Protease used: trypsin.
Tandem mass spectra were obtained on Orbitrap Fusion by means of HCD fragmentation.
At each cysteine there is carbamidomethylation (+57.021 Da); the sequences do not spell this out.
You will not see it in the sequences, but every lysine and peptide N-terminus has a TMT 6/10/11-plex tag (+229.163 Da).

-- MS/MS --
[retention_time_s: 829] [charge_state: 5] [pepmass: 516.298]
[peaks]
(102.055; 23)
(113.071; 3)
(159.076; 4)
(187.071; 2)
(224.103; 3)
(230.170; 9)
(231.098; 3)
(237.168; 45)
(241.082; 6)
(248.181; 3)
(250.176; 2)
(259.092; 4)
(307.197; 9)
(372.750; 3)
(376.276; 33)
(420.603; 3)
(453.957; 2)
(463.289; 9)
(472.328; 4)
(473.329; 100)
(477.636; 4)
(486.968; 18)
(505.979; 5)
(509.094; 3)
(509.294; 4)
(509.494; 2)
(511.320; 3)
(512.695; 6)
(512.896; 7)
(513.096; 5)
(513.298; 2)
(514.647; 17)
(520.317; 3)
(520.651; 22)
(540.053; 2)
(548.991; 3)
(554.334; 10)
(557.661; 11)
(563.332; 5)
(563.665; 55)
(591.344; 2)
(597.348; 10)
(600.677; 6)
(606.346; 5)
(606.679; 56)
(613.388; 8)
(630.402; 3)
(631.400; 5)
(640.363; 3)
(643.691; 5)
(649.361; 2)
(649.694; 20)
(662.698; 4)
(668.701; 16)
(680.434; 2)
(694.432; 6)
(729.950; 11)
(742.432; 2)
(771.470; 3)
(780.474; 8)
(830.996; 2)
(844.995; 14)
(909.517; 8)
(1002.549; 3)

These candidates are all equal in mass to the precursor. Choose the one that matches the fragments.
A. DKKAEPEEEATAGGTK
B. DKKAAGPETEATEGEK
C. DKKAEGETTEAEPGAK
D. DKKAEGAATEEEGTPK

(D)

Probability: 0.99
Labelled peaks: 102.055 imm E, 159.076 internal GT, 187.071 internal EG, 230.170 whole tag, 231.098 internal TE, 237.168 y2^2+, 241.082 internal EE-18, 259.092 internal EE, 307.197 y4-18^2+, 376.276 y1, 420.603 b5^3+, 463.289 b7^3+, 473.329 y2, 486.968 b8^3+, 512.695 prec-18^5+, 512.896 prec-17^5+, 513.096 prec-17^5+ iso1, 513.298 prec-17^5+ iso2, 520.651 b9^3+, 563.665 b10^3+, 606.679 b11^3+, 613.388 y4-18, 630.402 b5^2+, 631.400 y4, 649.694 b12^3+, 668.701 b13^3+, 694.432 b7^2+, 729.950 b8^2+, 742.432 y5-18, 771.470 b9-18^2+, 780.474 b9^2+, 844.995 b10^2+, 909.517 b11^2+, 1002.549 b13^2+